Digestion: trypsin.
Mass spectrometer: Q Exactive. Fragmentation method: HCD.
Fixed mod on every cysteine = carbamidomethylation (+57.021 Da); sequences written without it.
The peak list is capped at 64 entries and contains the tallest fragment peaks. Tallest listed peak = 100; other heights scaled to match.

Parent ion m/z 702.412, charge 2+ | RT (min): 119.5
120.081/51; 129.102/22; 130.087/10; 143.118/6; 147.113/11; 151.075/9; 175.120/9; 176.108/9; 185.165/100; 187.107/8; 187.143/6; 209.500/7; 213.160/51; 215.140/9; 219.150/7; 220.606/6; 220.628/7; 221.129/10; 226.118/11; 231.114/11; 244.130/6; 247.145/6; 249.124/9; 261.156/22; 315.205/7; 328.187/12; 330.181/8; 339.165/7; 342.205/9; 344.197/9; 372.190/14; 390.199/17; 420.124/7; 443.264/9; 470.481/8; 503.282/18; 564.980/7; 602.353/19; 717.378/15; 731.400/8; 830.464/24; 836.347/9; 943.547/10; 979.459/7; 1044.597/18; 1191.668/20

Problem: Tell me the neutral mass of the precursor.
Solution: 1402.809 Da = 2 × (m/z − 1.00728).

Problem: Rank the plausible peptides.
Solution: IVFTLLDVLENK
Reliability: 99%

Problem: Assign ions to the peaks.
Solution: [(147.113, "y1"), (261.156, "y2"), (390.199, "y3"), (503.282, "y4"), (602.353, "y5"), (717.378, "y6"), (830.464, "y7"), (943.547, "y8"), (1044.597, "y9"), (1191.668, "y10"), (213.160, "b2"), (129.102, "y1-H2O"), (130.087, "y1-NH3"), (244.130, "y2-NH3"), (372.190, "y3-H2O"), (443.264, "b4-H2O"), (185.165, "a2"), (187.143, "internal-TL-CO"), (215.140, "internal-TL"), (219.150, "internal-VF-CO"), (221.129, "internal-FT-CO"), (231.114, "internal-FT-H2O"), (247.145, "internal-VF"), (249.124, "internal-FT"), (328.187, "internal-LDV"), (342.205, "internal-LLD"), (120.081, "F immonium")]

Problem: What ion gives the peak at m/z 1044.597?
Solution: m/z 1044.597 = y9; the last 9 residues (TLLDVLENK), charge 1+.

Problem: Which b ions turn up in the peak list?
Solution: b2.

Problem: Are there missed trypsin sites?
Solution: Zero missed sites.

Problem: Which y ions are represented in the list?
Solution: y1, y2, y3, y4, y5, y6, y7, y8, y9 and y10.